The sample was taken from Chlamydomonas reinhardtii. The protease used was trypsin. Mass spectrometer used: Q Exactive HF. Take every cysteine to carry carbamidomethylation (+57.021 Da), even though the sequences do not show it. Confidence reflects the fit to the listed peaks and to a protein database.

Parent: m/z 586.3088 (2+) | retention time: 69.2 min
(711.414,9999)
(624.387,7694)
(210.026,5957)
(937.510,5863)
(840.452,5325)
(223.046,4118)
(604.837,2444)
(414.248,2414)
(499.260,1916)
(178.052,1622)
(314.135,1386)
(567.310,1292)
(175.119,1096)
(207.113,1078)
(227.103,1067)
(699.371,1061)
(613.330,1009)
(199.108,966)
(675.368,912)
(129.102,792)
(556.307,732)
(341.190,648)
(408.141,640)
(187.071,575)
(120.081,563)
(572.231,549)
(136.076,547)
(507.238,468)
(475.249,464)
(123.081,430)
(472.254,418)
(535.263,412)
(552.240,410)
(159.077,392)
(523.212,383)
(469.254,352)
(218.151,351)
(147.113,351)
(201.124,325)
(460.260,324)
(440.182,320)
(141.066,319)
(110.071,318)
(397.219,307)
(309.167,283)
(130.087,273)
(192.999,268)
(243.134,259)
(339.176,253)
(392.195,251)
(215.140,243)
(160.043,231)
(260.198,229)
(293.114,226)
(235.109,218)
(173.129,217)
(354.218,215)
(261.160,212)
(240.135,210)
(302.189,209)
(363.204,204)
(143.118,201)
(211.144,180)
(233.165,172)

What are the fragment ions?
175.119 = y1, 414.248 = y4, 624.387 = y6, 711.414 = y7, 840.452 = y8, 937.510 = y9, 469.254 = y9^2, 235.109 = b2, 397.219 = y4-NH3, 460.260 = y9-H2O^2, 207.113 = a2, 199.108 = int(PE-CO), 211.144 = int(PI), 227.103 = int(PE), 240.135 = int(PAA), 314.135 = int(PES), 120.081 = imm. F

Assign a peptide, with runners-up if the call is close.
SFPESPIPAAR
Probability: 99%